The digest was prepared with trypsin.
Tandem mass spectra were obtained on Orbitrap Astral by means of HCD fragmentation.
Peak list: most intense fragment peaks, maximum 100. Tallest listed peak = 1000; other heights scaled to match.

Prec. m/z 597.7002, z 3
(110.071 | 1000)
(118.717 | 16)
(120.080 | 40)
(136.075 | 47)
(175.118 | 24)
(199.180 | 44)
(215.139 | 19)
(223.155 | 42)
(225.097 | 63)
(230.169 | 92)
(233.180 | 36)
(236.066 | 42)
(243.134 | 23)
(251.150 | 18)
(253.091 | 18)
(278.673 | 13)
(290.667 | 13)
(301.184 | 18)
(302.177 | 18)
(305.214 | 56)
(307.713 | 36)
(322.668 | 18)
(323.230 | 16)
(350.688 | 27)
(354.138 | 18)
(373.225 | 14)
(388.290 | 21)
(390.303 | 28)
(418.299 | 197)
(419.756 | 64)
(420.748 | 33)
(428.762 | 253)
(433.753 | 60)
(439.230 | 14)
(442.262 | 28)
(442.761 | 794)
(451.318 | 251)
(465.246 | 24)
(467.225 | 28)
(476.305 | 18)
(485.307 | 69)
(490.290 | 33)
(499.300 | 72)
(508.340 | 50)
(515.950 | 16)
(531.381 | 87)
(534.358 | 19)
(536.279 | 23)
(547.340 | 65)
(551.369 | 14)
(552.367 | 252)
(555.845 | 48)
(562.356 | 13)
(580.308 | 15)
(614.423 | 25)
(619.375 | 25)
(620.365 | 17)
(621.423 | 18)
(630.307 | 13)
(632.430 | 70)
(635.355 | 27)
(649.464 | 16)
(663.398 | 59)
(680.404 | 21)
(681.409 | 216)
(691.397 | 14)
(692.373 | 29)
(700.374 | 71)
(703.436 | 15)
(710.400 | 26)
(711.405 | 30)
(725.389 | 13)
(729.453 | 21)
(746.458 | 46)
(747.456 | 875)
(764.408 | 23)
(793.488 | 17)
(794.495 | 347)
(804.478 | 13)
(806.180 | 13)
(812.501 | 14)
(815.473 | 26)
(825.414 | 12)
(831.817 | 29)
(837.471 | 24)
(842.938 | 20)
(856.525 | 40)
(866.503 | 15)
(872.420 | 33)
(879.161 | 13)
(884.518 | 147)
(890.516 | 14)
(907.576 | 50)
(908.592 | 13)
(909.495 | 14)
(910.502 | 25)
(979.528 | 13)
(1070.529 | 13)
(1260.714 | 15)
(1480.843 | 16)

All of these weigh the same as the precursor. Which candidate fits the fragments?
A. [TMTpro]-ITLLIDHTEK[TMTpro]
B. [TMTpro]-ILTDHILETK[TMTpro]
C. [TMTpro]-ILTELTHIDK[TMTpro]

Candidate B, [TMTpro]-ILTDHILETK[TMTpro]. Count of matched b and y ions: 5 for A, 15 for B and 5 for C.

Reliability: near certain
Fragment matches: imm. H 110.071, b4 747.456, b5++ 442.761, y4 794.495, y2 552.367, y1 451.318, y3 681.409, b1 418.299, b5 884.518, b2 531.381, b6++ 499.300, b3 632.430, int. DH-CO 225.097, b5-H2O++ 433.753, y3-H2O 663.398, intact tag 305.214, y5 907.576, b7++ 555.845, int. HI-CO 223.155, a5 856.525, a1 390.303, int. LTDH 467.225, b3-H2O 614.423, int. LE 243.134, b4-H2O 729.453, int. LT 215.139, y2-H2O 534.358, int. HI 251.150, int. TDH 354.138, int. DH 253.091, b8++ 620.365, y8 1260.714, b5-H2O 866.503